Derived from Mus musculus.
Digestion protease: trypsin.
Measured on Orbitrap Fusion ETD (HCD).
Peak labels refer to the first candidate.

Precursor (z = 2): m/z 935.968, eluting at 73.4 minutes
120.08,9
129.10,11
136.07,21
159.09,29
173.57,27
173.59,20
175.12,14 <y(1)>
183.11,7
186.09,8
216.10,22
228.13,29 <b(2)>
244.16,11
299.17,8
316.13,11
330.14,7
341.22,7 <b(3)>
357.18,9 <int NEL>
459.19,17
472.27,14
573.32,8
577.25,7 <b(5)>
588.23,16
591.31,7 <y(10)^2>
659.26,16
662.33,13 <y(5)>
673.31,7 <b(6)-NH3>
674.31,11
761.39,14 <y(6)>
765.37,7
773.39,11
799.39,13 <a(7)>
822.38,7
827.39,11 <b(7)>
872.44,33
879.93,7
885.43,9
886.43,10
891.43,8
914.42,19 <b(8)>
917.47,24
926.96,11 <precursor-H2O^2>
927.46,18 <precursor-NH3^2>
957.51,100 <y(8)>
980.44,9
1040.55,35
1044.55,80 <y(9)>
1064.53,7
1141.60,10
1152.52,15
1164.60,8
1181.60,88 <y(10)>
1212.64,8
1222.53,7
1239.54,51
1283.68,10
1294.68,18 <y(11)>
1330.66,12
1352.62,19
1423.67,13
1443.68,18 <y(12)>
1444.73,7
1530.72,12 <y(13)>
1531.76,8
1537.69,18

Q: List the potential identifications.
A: LNLSC(mmts)IHSPVVNELMR
Reliability: 0.99
Other contenders: none

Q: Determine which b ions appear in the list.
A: b2, b3, b5, b7 and b8.

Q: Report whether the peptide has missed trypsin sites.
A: Zero missed sites.

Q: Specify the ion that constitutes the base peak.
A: The peak at m/z 957.51 is the ion y(8), which here means the last 8 residues (PVVNELMR), charge 1+.

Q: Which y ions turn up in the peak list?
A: y1, y5, y6, y8, y9, y10, y11, y12 and y13.